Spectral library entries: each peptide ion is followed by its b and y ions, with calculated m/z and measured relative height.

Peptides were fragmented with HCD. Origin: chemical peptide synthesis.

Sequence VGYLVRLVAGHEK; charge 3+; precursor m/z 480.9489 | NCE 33
147.113:11.7 [y1]
157.097:12.5 [b2]
207.111:1.5 [y3^2]
271.140:0.8 [y5^2]
276.155:6.7 [y2]
320.160:4.0 [b3]
344.711:1.3 [b6^2]
413.214:2.4 [y3]
450.787:1.2 [b8^2]
455.267:3.3 [y8^2]
470.236:4.1 [y4]
504.801:17.0 [y9^2]
541.273:8.8 [y5]
561.343:21.2 [y10^2]
640.341:1.9 [y6]
642.875:31.4 [y11^2]
671.385:100.0 [y12^2]
801.498:3.3 [b7]

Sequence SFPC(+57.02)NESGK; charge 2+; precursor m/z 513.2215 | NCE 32
147.113:5.7 [y1]
204.134:2.4 [y2]
235.108:9.4 [b2]
291.166:5.0 [y3]
396.171:100.0 [y7^2]
420.209:1.9 [y4]
469.705:1.5 [y8^2]
534.252:10.2 [y5]
694.282:20.1 [y6]
791.335:64.6 [y7]

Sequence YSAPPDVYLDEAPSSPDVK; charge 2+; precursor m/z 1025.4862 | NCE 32
147.113:7.5 [y1]
246.181:20.4 [y2]
251.103:2.6 [b2]
322.140:1.9 [b3]
361.208:1.2 [y3]
419.193:1.9 [b4]
458.261:26.9 [y4]
516.245:0.4 [b5]
545.293:7.5 [y5]
579.288:0.4 [y11^2]
631.272:1.1 [b6]
632.325:1.8 [y6]
729.378:42.4 [y7]
800.415:22.2 [y8]
816.394:4.7 [y15^2]
864.920:100.0 [y16^2]
893.404:1.7 [b8]
900.439:1.1 [y17^2]
929.457:13.5 [y9]
1006.488:0.6 [b9]
1044.484:15.0 [y10]
1157.568:13.0 [y11]
1320.632:16.9 [y12]
1419.700:3.8 [y13]
1534.727:2.4 [y14]
1631.780:10.1 [y15]
1728.833:2.1 [y16]

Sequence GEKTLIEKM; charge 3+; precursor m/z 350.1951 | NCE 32
150.058:24.5 [y1]
187.071:17.0 [b2]
278.153:100.0 [y2]
315.166:27.7 [b3]
407.196:56.2 [y3]
416.214:69.1 [b4]
520.280:14.2 [y4]
529.298:39.3 [b5]

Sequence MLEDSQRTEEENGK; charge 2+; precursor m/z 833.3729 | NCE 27
147.113:12.5 [y1]
204.134:86.0 [y2]
245.132:63.6 [b2]
318.177:83.1 [y3]
374.174:21.0 [b3]
447.220:42.9 [y4]
489.201:23.8 [b4]
576.262:45.7 [y5]
589.276:100.0 [y10^2]
646.789:64.9 [y11^2]
674.788:12.9 [b11^2]
711.311:47.7 [y12^2]
731.809:8.3 [b12^2]
767.853:40.3 [y13^2]
806.353:29.9 [y7]
860.393:22.2 [b7]
962.454:8.5 [y8]
1090.483:66.7 [b9]
1090.512:66.7 [y9]
1177.544:29.0 [y10]
1219.526:52.0 [b10]
1292.571:7.7 [y11]
1348.568:66.1 [b11]
1421.614:20.6 [y12]
1462.611:40.7 [b12]
1519.633:28.6 [b13]

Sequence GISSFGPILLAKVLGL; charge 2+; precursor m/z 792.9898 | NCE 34
132.102:19.7 [y1]
171.113:100.0 [b2]
189.123:34.9 [y2]
258.145:29.9 [b3]
302.207:20.4 [y3]
345.177:7.5 [b4]
401.276:4.9 [y4]
470.334:2.4 [y9^2]
492.245:4.2 [b5]
518.860:10.2 [y10^2]
529.371:45.7 [y5]
547.371:2.7 [y11^2]
549.267:7.1 [b6]
600.408:42.7 [y6]
642.390:1.9 [b13^2]
646.320:2.5 [b7]
713.492:29.0 [y7]
759.404:4.3 [b8]
826.576:20.8 [y8]
872.488:5.8 [b9]
985.572:5.6 [b10]
1036.713:14.2 [y10]
1056.609:5.2 [b11]
1093.734:15.1 [y11]
1240.803:4.7 [y12]
1283.772:11.8 [b13]
1327.835:2.6 [y13]
1396.856:2.1 [b14]
1414.867:3.1 [y14]

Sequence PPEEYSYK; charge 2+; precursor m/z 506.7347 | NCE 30
147.113:25.2 [y1]
195.113:3.1 [b2]
310.176:7.8 [y2]
324.155:4.5 [b3]
397.208:6.4 [y3]
453.198:8.8 [b4]
458.208:100.0 [y7^2]
560.271:7.6 [y4]
616.261:6.1 [b5]
689.314:8.5 [y5]
703.293:14.6 [b6]
818.357:14.8 [y6]
866.357:7.3 [b7]
915.409:79.2 [y7]

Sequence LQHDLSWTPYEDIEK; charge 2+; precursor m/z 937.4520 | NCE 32
147.113:15.7 [y1]
242.150:10.0 [b2]
276.155:15.6 [y2]
379.209:30.6 [b3]
389.239:15.7 [y3]
494.236:42.1 [b4]
504.266:19.2 [y4]
607.320:28.0 [b5]
633.309:12.5 [y5]
694.352:22.5 [b6]
743.336:3.4 [b12^2]
796.372:4.4 [y6]
816.881:70.4 [y13^2]
880.431:12.2 [b7]
893.425:100.0 [y7]
981.479:20.7 [b8]
994.473:34.4 [y8]
1180.552:25.7 [y9]
1267.584:39.7 [y10]
1370.638:3.2 [b11]
1380.668:27.8 [y11]
1485.664:6.9 [b12]
1495.695:29.4 [y12]
1632.754:12.2 [y13]

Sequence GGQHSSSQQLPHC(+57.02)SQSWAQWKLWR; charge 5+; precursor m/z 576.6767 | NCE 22
115.050:1.9 [b2]
175.119:1.6 [y1]
234.104:0.8 [b5^2]
277.620:2.6 [b6^2]
321.136:4.9 [b7^2]
361.198:1.0 [y2]
380.168:2.3 [b4]
385.165:15.3 [b8^2]
391.882:1.5 [y8^3]
394.732:1.5 [y5^2]
420.893:1.4 [y9^3]
449.194:20.9 [b9^2]
458.761:2.0 [y6^2]
467.200:2.1 [b5]
474.282:1.7 [y3]
494.280:8.8 [y7^2]
505.736:9.3 [b10^2]
540.571:1.0 [b15^3]
554.232:8.2 [b6]
569.581:1.7 [b16^3]
587.319:10.9 [y8^2]
591.619:10.4 [y13^3]
602.377:1.8 [y4]
622.792:2.5 [b12^2]
623.970:100.0 [y14^3]
630.835:23.9 [y9^2]
641.264:8.6 [b7]
661.665:35.2 [y15^3]
694.865:1.5 [y10^2]
704.351:47.3 [y16^3]
738.381:3.7 [y11^2]
746.323:4.1 [b14^2]
747.037:7.5 [y17^3]
769.322:6.3 [b8]
776.048:4.5 [y18^3]
788.457:2.4 [y5]
810.353:1.7 [b15^2]
818.396:6.3 [y12^2]
853.869:2.8 [b16^2]
897.381:9.0 [b9]
916.515:1.9 [y6]
935.452:8.8 [y14^2]
1010.465:1.7 [b10]